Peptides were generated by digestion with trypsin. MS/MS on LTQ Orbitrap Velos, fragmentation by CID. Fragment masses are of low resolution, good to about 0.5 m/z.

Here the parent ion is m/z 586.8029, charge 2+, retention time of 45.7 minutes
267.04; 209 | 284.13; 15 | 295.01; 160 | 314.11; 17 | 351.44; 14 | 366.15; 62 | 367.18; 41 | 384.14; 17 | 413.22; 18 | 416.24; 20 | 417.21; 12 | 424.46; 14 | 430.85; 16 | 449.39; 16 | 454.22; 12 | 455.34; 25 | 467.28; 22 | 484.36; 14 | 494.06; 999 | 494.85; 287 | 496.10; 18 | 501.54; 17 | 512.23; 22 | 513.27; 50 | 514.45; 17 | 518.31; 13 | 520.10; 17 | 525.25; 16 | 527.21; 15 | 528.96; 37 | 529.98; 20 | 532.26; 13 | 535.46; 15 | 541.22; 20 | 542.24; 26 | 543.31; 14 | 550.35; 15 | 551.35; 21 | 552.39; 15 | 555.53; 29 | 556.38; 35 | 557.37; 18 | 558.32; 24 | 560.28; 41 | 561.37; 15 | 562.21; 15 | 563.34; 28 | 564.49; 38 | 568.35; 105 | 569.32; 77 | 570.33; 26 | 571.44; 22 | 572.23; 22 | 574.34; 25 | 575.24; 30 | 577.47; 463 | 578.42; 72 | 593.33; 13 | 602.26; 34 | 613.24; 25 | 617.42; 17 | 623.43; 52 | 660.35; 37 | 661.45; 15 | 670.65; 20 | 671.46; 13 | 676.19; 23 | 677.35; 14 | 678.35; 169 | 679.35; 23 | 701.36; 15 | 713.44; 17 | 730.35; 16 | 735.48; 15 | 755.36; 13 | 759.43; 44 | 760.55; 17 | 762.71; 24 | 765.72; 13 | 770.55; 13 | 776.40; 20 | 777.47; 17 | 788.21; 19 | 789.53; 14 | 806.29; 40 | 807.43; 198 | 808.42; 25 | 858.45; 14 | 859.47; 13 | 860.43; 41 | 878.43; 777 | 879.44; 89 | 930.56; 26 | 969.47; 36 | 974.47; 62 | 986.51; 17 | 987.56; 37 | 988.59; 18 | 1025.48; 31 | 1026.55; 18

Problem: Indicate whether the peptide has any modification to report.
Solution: No, there is none to report.

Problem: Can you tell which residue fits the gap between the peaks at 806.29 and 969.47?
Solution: Observed difference: 163.18. Matching residue: tyrosine (Y). Residue mass: 163.06.

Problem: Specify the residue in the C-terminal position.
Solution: Lysine (K)

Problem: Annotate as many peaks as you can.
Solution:
878.43 y8
267.04 a2
807.43 y7
678.35 y6
295.01 b2
879.44 y8 iso1
366.15 b3
513.27 y9^2+
560.28 y5-NH3
367.18 y3
860.43 y8-H2O
806.29 b7
660.35 y6-H2O
969.47 b8
1025.48 y9
808.42 y7 iso1
679.35 y6 iso1
467.28 a4
661.45 y6-H2O iso1
561.37 y5-NH3 iso1

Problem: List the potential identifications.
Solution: FFAETPIYGK (prob. 0.99)

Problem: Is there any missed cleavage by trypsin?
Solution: None.

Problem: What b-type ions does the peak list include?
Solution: b2, b3, b7 and b8.

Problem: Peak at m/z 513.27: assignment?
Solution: Identity of m/z 513.27: y9^2+ - the last 9 residues (FAETPIYGK), charge 2+.